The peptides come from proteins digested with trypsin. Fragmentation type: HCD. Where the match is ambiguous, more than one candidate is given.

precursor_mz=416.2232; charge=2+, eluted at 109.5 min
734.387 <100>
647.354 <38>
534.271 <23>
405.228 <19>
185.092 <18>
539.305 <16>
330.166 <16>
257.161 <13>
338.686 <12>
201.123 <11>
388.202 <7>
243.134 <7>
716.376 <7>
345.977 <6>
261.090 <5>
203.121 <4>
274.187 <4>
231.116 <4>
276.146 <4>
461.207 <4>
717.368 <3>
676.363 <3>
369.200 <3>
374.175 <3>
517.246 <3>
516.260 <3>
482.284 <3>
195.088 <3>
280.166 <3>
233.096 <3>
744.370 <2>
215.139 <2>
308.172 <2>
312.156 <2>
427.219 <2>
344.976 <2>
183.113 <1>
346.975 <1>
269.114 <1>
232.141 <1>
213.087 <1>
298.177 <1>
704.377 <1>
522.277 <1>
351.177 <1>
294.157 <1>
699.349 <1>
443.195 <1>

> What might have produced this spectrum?
PSLEMVR, probability 0.99

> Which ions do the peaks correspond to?
734.387 is y6, 647.354 is y5, 534.271 is y4, 405.228 is y3, 185.092 is b2, 330.166 is internal SLE, 257.161 is y2-NH3, 201.123 is internal SL, 388.202 is y3-NH3, 243.134 is internal LE, 716.376 is y6-H2O, 261.090 is internal EM, 203.121 is internal MV-CO, 274.187 is y2, 231.116 is internal MV, 461.207 is internal SLEM, 374.175 is internal LEM, 517.246 is y4-NH3, 516.260 is y4-H2O, 280.166 is b3-H2O, 233.096 is internal EM-CO, 215.139 is internal LE-CO, 312.156 is internal SLE-H2O, 427.219 is b4, 183.113 is internal SL-H2O, 298.177 is b3